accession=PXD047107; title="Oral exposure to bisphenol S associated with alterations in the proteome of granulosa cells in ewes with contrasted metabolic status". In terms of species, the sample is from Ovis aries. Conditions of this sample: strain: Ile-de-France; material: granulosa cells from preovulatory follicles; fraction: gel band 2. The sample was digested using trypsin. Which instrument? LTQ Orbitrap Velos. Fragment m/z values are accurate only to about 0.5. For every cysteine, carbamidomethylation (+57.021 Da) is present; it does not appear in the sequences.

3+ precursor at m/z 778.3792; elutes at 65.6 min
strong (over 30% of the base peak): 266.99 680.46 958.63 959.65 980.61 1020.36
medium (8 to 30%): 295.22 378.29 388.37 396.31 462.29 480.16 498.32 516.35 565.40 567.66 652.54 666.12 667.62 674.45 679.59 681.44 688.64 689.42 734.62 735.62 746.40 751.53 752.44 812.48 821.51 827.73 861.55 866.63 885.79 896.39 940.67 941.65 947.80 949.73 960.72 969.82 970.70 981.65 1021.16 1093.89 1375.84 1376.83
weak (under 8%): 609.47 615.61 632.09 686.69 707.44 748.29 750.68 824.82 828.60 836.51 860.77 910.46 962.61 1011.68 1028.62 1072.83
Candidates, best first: unknown